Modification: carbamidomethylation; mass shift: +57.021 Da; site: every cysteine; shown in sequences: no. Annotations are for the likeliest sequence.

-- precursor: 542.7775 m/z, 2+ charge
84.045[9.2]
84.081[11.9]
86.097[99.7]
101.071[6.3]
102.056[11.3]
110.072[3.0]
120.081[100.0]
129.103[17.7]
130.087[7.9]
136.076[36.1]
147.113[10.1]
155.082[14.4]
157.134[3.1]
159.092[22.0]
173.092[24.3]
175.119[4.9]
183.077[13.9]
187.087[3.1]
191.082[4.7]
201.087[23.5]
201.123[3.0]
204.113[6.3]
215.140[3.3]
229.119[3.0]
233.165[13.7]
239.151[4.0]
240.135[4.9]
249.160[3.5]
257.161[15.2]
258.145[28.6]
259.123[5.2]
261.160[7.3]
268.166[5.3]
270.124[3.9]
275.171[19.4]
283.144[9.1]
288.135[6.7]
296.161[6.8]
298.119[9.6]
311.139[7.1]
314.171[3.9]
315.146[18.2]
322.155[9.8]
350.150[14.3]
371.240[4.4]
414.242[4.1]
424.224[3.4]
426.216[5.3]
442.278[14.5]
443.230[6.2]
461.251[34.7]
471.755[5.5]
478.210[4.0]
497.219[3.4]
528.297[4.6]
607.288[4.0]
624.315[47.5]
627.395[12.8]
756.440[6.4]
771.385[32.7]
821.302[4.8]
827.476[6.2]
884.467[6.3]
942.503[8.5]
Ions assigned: immonium E-H2O at 84.045; immonium K-NH3 at 84.081; immonium L/I at 86.097; immonium Q at 101.071; a1 at 102.056; immonium F at 120.081; y1-H2O at 129.103; y1-NH3 at 130.087; immonium Y at 136.076; y1 at 147.113; immonium W at 159.092; a2 at 173.092; b2-H2O at 183.077; b2 at 201.087; int(LF-CO) at 233.165; y2-H2O at 257.161; y2-NH3 at 258.145; int(LF) at 261.160; y2 at 275.171; int(FY-CO) at 283.144; b3-H2O at 296.161; int(FY) at 311.139; b3 at 314.171; int(WQ) at 315.146; int(YW-CO) at 322.155; int(YW) at 350.150; int(LFY) at 424.224; b4-H2O at 443.230; y3 at 461.251; int(YWQ) at 478.210; int(FYW) at 497.219; y4-NH3 at 607.288; y5 at 771.385; y6 at 884.467
Peptide: EALFYWQK
Certainty: 99%
Elemental formula: C54H73N11O13; Calculated mass: 1083.5389 Da; Precursor mass error: +1.4 ppm; Share of listed intensity explained: 75%; Order not fixed by the main ion series: E1-A2, F4-Y5

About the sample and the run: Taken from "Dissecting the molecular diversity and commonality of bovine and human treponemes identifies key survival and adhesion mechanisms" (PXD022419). Sample details: organism: Treponema phagedenis; material: cell pellet. The digestion used trypsin. Data were collected on Q Exactive.